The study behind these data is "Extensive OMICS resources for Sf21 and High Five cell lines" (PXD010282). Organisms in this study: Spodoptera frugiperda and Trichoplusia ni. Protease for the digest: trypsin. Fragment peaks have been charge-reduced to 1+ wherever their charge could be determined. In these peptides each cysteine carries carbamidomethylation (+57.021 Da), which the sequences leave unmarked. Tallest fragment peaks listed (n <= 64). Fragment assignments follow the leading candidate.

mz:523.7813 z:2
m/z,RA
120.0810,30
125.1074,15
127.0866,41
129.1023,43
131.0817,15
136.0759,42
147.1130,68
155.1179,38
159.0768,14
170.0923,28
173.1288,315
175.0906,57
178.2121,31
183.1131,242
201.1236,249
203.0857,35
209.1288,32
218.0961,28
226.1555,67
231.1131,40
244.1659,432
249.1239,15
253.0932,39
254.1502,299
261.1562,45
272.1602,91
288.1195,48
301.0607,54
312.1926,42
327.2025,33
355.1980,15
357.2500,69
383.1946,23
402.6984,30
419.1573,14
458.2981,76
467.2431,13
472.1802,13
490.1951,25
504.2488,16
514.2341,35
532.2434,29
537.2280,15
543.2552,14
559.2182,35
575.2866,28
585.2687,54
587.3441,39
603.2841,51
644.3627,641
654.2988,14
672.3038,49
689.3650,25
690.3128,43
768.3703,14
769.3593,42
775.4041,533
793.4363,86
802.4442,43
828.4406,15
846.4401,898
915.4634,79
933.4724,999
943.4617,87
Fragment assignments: {"y1": 147.1130, "y2": 244.1659, "y3": 357.2500, "y4": 458.2981, "y5": 587.3441, "y6": 644.3627, "y7": 775.4041, "y8": 846.4401, "y9": 933.4724, "y9 2+": 467.2431, "b2": 201.1236, "b3": 272.1602, "b7": 690.3128, "y1-H2O": 129.1023, "y2-H2O": 226.1555, "y9-H2O": 915.4634, "b2-H2O": 183.1131, "b3-H2O": 254.1502, "b7-H2O": 672.3038, "a2": 173.1288, "int SA-CO": 131.0817, "int SA": 159.0768, "int AM-CO": 175.0906, "int AM": 203.0857, "int GET": 288.1195, "int TLP": 312.1926, "int MGET": 419.1573}
Likeliest peptide: LSAMGETLPK
Confidence: very high
PTMs: none; Calculated mass: 1045.5478 Da; Bonds covered: 9 of 9; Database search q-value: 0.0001; Source protein: Uncharacterized protein LOC113492256 (LOC113492256, A0A7E5VB19); Residues: 168-177; Protein's organism: Trichoplusia ni; Measured neutral mass: 1045.548 Da; Stretches of unproven order: none